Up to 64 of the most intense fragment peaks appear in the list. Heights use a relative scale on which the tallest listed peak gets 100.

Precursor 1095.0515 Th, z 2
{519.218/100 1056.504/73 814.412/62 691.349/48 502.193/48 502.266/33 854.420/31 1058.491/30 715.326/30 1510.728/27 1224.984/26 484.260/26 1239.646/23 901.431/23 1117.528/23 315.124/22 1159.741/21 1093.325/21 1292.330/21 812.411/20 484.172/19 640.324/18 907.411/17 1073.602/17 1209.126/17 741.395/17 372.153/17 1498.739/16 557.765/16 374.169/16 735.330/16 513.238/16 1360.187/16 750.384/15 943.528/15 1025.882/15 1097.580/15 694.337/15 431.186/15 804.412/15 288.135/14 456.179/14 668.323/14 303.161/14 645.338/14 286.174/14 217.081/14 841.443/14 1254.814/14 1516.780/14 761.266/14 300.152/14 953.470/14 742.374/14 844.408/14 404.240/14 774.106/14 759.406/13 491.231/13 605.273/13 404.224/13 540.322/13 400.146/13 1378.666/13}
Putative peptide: GFDQAPVVNESGAILGMVTLGN (uncertain)
Assignments: 303.161 -> y3 | 691.349 -> y7 | 519.218 -> b5 | 814.412 -> b8 | 1498.739 -> b15 | 502.193 -> b5-NH3 | 288.135 -> int GMV

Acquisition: Sampled organism(s): Mus musculus. Experimental condition: material: sperm from caudal epididymis; time: 8 weeks old; multiplexed genotypes: Tmem232 knockout and wild type. The proteins had been digested by trypsin. Instrument used: timsTOF Pro. Peaks come from MaxQuant's processed lists, in which most multiply charged fragments are given as 1+.